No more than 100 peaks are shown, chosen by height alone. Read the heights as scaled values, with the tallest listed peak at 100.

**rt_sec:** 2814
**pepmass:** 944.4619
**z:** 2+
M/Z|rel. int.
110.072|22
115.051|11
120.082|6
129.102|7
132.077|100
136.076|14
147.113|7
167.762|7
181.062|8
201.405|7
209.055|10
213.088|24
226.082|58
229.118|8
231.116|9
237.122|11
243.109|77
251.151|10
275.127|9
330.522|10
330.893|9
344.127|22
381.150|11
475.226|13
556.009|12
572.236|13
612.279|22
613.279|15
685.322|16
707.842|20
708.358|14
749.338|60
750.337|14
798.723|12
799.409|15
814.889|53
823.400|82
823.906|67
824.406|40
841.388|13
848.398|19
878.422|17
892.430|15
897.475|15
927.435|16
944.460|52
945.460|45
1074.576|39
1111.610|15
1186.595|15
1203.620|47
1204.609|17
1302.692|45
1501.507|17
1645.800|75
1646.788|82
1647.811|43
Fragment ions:
m/z 475.226: y5
m/z 612.279: y6 +H
m/z 749.338: y7 +H
m/z 848.398: y8 +V
m/z 1074.576: y10 +LL
m/z 1203.620: y11 +E
m/z 1302.692: y12 +V
m/z 1645.800: y15 +PDM
m/z 823.400: y15++
m/z 243.109: b2 +NQ
m/z 927.435: b8
m/z 878.422: b16++
m/z 115.051: y1-H2O
m/z 1186.595: y11-NH3
m/z 708.358: y13-H2O++
m/z 814.889: y15-NH3++
m/z 226.082: b2-NH3
m/z 944.460: precursor++
m/z 213.088: PD internal
m/z 229.118: VE internal
m/z 231.116: MV internal
m/z 275.127: HH internal
m/z 344.127: PDM internal
m/z 110.072: H immonium
m/z 613.279: y6 iso1
m/z 750.337: y7 iso1
m/z 823.906: y15++ iso1
m/z 824.406: y15++ iso2
Peptide call: NQPDMVELLVHHGADVN
Confidence: 90%
Other candidates: none close
Formula: C80H126N24O27S; Mass error: +7.8 ppm; Cleavages seen: 10 of 16; Protein: Ankyrin repeat and SOCS box protein 6 (ASB6, Q9NWX5); Species: Homo sapiens; Measured neutral mass: 1886.909 Da

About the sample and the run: This one is from Homo sapiens. MS/MS fragmentation: HCD.